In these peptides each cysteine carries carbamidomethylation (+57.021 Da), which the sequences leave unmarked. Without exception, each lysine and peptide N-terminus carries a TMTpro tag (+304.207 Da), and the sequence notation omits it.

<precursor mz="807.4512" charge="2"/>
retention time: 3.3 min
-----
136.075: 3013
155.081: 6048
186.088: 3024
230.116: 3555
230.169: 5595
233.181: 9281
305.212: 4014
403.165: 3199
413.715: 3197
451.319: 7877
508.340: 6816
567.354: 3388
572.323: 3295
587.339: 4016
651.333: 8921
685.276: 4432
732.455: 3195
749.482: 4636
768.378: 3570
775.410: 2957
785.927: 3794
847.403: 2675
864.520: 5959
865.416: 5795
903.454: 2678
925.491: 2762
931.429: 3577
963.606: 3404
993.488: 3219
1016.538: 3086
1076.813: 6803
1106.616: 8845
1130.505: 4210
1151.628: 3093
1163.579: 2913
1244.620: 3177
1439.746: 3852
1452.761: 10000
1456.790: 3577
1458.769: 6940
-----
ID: GSSDVDQLGK
Estimated probability: 0.99
Mods: only the fixed ones
Precursor error: -2.4 ppm
Matched intensity: 30%
Backbone bonds with an ion: 6 of 9
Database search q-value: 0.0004
Species: Homo sapiens
Measured neutral mass: 1612.888 Da
Order not shown by the fragments: G1-D4
Peak annotations:
  305.21 whole tag
  451.32 y1
  508.34 y2
  651.33 b4
  732.46 y4-NH3
  749.48 y4
  847.40 b6-H2O
  864.52 y5
  865.42 b6
  993.49 b7
  1163.58 b9

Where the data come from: The sample analysed here came from Homo sapiens. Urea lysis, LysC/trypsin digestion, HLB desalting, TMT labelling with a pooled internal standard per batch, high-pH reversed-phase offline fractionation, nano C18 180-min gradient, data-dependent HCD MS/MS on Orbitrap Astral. Recorded for this sample: run type: fraction series; material: spinal cord tissue; extract: high-pH reversed-phase peptide fraction; fraction: 62. The protein sample was treated with trypsin for digestion. Instrument used: Orbitrap Astral. Fragmentation used: HCD.